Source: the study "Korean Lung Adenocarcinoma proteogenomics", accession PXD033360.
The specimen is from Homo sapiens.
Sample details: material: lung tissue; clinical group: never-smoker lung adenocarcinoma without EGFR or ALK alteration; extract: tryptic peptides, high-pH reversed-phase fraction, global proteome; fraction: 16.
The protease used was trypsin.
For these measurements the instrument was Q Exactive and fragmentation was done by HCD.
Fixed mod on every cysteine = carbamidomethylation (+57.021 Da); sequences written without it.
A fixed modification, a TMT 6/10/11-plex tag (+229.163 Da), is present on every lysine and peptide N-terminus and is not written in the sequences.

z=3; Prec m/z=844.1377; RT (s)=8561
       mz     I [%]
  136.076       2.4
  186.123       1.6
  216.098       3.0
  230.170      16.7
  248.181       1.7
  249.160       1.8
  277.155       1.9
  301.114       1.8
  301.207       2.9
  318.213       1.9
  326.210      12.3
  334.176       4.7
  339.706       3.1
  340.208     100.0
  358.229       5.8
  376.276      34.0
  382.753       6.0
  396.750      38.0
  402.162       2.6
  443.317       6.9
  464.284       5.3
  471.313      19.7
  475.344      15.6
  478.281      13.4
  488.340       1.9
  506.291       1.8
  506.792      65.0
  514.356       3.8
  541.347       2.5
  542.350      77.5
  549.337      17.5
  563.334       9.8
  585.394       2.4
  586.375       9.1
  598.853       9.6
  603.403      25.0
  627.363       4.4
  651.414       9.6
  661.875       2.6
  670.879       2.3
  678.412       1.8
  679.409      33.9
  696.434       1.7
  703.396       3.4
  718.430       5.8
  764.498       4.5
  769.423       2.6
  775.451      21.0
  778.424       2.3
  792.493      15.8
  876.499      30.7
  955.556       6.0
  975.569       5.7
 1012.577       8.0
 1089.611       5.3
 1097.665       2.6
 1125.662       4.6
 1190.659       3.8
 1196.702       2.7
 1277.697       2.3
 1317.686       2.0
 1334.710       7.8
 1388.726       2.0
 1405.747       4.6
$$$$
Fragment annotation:
immonium Y 136.076
internal TN 216.098
whole tag 230.170
internal LY-CO 249.160
internal LY 277.155
internal GDQ 301.114
b_1 301.207
internal LYG 334.176
b_5++ 340.208
b_2 358.229
y_1 376.276
b_6++ 396.750
internal TGDQ 402.162
a_3 443.317
b_3 471.313
y_2 475.344
b_7++ 478.281
b_8++ 506.792
a_4 514.356
b_4 542.350
b_9++ 563.334
y_3-H2O 585.394
y_3-NH3 586.375
b_10++ 598.853
y_3 603.403
b_11++ 627.363
a_5 651.414
b_12-H2O++ 661.875
b_12++ 670.879
b_5 679.409
y_4 718.430
a_6 764.498
b_14-H2O++ 769.423
y_5 775.451
b_14++ 778.424
b_6 792.493
y_6 876.499
b_7 955.556
y_7 975.569
b_8 1012.577
y_8 1089.611
a_9 1097.665
b_9 1125.662
y_9 1190.659
b_10 1196.702
y_10 1277.697
y_11-NH3 1317.686
y_11 1334.710
y_12-NH3 1388.726
y_12 1405.747
Proposed peptides: {"AGIAHLYGIAGSTNVTGDQVK": "very strong"}
PTMs: only the fixed ones
Calculated mass: 2529.3957 Da
Mass error: -1.7 ppm
Matched intensity: 91%
Bonds covered: 20 of 20
Protein: Fructose-1,6-bisphosphatase 1 (FBP1, P09467)
Position in protein: 52-72
Taxon: Homo sapiens
Order taken from the database: none